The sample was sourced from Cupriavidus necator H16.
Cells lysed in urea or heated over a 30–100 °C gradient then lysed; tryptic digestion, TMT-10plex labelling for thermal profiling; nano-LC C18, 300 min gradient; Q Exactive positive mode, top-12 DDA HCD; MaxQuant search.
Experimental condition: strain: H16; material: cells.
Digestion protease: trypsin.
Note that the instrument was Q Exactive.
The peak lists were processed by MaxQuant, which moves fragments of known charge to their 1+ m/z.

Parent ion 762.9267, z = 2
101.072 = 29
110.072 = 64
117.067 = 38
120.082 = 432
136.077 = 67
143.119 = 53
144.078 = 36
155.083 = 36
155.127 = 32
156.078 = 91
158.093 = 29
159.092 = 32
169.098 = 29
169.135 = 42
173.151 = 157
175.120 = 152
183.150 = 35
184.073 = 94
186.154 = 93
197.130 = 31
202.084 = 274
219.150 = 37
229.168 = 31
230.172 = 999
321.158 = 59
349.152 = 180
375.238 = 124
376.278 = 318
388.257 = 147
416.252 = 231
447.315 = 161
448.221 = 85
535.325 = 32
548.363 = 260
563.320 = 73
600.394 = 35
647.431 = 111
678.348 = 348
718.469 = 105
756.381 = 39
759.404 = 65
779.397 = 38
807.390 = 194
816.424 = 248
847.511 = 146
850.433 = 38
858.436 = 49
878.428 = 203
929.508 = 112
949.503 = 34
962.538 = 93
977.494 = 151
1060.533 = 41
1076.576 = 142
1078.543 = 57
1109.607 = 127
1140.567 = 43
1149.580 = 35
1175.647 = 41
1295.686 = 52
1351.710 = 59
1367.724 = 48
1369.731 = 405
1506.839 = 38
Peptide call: (+229.16)-WFDEAVTAK(+229.16) (99%)
Precursor error: -0.1 ppm
Explained intensity: 57%
Backbone bonds with an ion: 8 of 8
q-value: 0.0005
Protein: Pyridoxine/pyridoxamine 5'-phosphate oxidase (pdxH, Q0K7Z0)
Residues: 32-40
Species: Cupriavidus necator
Neutral mass: 1523.839 Da
Peaks accounted for:
376.278,y1
447.315,y2
548.363,y3
647.431,y4
718.469,y5
847.511,y6
962.538,y7
1109.607,y8
416.252,b1
563.320,b2
678.348,b3
807.390,b4
878.428,b5
977.494,b6
1078.543,b7
1149.580,b8
1060.533,b7-H2O
388.257,a1
535.325,a2
779.397,a4
850.433,a5
949.503,a6
120.082,Imm-F
159.092,Imm-W
230.172,tag ion